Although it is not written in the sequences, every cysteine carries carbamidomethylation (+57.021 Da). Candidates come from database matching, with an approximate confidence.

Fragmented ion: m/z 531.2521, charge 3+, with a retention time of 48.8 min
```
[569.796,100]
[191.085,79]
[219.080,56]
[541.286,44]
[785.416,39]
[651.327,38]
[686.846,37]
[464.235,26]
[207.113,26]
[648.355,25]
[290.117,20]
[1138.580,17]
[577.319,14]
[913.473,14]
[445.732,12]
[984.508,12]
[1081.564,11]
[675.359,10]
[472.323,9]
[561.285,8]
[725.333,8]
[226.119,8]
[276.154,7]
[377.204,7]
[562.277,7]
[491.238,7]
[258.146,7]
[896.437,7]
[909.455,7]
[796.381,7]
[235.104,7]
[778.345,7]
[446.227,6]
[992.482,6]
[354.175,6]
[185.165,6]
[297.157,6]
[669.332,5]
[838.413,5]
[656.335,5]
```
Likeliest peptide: SMAYGPAQHAISTEK isolated at M+1 (good, 90%)
Formula: C68H107N19O23S
Monoisotopic mass: 1589.7508 Da
Intensity explained: 81%
Bonds covered: 12 of 14
Protein match: 14 kDa phosphohistidine phosphatase (PHPT1, Q9NRX4)
Measured neutral mass: 1590.734 Da (M+1 peak)
Residues the ladder does not order: S1-M2, E14-K15
Explained peaks: {"276.154": "y2", "377.204": "y3", "464.235": "y4", "577.319": "y5", "648.355": "y6", "785.416": "y7", "913.473": "y8", "984.508": "y9", "1081.564": "y10", "541.286": "y10++", "1138.580": "y11", "569.796": "y11++", "651.327": "y12++", "686.846": "y13++", "219.080": "b2", "290.117": "b3", "258.146": "y2-H2O", "446.227": "y4-H2O", "561.285": "y11-NH3++", "191.085": "a2", "226.119": "internal GPA", "297.157": "internal PAQ", "354.175": "internal GPAQ"}

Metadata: The sample under study is from Homo sapiens. The sample: run type: fraction series; material: cell lysate tryptic digest; method: 2D SCX-RP UHPLC-MS/MS, long gradients; fraction: SCX 100 mM salt step. The technique used to fragment the peptides was HCD.